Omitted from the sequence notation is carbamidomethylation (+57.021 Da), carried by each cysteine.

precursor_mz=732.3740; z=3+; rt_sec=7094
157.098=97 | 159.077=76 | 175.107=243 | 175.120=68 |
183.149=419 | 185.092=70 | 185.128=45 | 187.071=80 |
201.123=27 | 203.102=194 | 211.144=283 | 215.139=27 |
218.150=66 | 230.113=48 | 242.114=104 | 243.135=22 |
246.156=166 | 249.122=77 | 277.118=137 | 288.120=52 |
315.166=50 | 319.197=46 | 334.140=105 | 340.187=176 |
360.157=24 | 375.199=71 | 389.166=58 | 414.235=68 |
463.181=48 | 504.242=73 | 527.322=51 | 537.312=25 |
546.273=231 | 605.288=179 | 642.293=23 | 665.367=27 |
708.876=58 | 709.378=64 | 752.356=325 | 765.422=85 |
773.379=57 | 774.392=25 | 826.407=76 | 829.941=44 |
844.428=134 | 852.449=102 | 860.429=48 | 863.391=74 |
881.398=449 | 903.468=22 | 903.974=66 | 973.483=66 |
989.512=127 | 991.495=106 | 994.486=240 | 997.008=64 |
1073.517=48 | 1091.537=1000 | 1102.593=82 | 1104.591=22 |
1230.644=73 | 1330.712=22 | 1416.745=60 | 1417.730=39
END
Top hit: LATQLMDAFIPLEFTEEAR (confidence 0.99)
Modified residues: none
Molecular formula: C99H155N23O31S
Monoisotopic mass: 2194.0980 Da
Precursor error: +1.0 ppm
Explained intensity: 70%
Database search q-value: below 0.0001
Protein's organism: Myxococcus xanthus
Peaks accounted for: 159.08 = int(DA-CO) | 175.12 = y1 | 183.15 = int(IP-CO) | 185.13 = b2 | 187.07 = int(DA) | 211.14 = int(IP) | 215.14 = int(LE-CO) | 230.11 = int(TQ) | 243.14 = int(LE) | 246.16 = y2 | 249.12 = int(FT) | 277.12 = int(EF) | 334.14 = int(DAF) | 340.19 = int(PLE) | 360.16 = int(LMD) | 375.20 = y3 | 414.24 = b4 | 504.24 = y4 | 527.32 = b5 | 546.27 = y9++ | 605.29 = y5 | 752.36 = y6 | 773.38 = b7 | 826.41 = b8-H2O | 844.43 = b8 | 863.39 = y7-H2O | 881.40 = y7 | 973.48 = b9-H2O | 991.50 = b9 | 994.49 = y8 | 1073.52 = y9-H2O | 1091.54 = y9 | 1104.59 = b10

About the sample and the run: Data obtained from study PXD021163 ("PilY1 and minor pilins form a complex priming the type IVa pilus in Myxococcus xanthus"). Material from Myxococcus xanthus DK 1622 was analysed. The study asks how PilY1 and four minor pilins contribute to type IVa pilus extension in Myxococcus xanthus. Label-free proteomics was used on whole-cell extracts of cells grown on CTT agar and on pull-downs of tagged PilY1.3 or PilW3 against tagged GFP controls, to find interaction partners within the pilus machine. Conditions of this sample: strain: DK1622 derivative. Protease for the digest: trypsin. MS/MS acquired on Q Exactive.